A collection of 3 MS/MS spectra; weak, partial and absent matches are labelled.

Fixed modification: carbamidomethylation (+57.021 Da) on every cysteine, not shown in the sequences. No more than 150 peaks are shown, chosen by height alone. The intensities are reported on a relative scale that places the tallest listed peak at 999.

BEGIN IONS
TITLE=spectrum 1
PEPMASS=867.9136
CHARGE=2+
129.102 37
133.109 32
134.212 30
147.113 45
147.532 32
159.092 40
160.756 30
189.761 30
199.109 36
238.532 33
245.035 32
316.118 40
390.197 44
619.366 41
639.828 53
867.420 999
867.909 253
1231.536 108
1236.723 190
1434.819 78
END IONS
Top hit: unidentified

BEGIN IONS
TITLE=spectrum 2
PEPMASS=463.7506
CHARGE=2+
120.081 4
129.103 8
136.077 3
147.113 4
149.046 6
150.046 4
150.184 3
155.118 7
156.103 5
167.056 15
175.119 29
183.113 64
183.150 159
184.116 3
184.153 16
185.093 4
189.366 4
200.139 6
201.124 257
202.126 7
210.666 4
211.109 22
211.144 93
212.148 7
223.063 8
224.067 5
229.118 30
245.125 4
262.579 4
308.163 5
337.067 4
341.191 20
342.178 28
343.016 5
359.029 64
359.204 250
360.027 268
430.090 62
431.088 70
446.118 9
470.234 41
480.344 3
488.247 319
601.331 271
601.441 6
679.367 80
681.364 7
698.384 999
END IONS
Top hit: EVPLEPSR
Confidence in the match: 95%
Ions assigned: y1 175.12, int PL-CO 183.15, int PL-CO M+1 184.15, int PS 185.09, a2 201.12, a2 M+1 202.13, b2-H2O 211.11, int PL 211.14, int PL M+1 212.15, b2 229.12, y2-NH3 245.13, b3-H2O 308.16, y3-H2O 341.19, y3-NH3 342.18, y3 359.20, y4-H2O 470.23, y4 488.25, y5 601.33, y6-NH3 681.36, y6 698.38

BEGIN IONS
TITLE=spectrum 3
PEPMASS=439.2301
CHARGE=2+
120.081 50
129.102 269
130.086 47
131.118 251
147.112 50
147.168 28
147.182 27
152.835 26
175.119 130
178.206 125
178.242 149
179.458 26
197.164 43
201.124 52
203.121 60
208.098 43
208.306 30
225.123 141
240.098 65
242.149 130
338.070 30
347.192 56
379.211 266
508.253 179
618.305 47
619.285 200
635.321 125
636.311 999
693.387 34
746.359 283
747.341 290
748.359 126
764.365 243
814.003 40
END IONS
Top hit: LQQEGFR
Confidence in the match: 90%
Ions assigned: Imm-F 120.08, y1 175.12, b2-NH3 225.12, b2 242.15, y3 379.21, y4 508.25, y5-H2O 618.31, y5-NH3 619.29, y5 636.31, y6-H2O 746.36, y6-NH3 747.34, y6 764.37

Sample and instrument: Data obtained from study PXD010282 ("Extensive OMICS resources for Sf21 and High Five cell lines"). The study's record names Spodoptera frugiperda and Trichoplusia ni. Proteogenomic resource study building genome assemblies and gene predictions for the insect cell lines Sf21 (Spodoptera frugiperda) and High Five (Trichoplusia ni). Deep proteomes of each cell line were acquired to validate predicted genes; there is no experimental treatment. The proteins were cleaved with trypsin. Processing: isotope clusters collapsed and converted to charge 1; other peaks left as measured.